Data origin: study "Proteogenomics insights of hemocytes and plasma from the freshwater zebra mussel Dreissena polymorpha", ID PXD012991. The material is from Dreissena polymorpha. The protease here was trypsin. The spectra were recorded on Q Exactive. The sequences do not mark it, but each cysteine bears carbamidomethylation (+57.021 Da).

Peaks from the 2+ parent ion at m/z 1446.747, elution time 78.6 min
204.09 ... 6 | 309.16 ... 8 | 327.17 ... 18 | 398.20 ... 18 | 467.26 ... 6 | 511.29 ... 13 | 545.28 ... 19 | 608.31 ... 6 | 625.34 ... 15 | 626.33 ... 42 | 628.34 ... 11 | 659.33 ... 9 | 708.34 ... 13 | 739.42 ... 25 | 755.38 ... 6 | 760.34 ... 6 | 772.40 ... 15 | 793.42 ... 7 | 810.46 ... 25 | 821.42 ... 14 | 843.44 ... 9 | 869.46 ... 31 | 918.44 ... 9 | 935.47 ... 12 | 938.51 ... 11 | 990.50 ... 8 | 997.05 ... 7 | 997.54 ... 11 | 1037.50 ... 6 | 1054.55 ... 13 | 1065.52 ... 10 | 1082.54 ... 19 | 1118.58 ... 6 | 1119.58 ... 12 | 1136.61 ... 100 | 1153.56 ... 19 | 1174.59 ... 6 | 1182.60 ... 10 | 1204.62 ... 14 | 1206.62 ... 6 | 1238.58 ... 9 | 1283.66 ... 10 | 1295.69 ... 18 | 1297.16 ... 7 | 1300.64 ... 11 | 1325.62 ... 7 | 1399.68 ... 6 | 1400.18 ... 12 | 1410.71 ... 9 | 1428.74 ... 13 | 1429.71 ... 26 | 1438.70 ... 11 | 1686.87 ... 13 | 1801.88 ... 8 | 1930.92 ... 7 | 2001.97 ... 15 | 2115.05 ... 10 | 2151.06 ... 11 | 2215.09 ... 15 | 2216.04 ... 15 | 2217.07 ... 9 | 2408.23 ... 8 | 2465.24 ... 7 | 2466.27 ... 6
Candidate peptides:
#1 AIDKGPPVLAEDYLDIQGQPINPWSR (confidence 99%)
Modifications: none; Cleavages seen: 17 of 25
Explained peaks: 398.20 -> internal DKGP; 467.26 -> b5-H2O; 545.28 -> y4; 659.33 -> y5; 755.38 -> y6-NH3; 772.40 -> y6; 869.46 -> y7; 997.54 -> y8; 1037.50 -> y9-NH3; 1054.55 -> y9; 1182.60 -> y10; 1204.62 -> y21(2+); 1206.62 -> b12; 1295.69 -> y11; 1297.16 -> y23(2+); 1410.71 -> y12; 1686.87 -> y14; 1801.88 -> y15; 1930.92 -> y16; 2001.97 -> y17; 2115.05 -> y18; 2408.23 -> y21; 2465.24 -> y22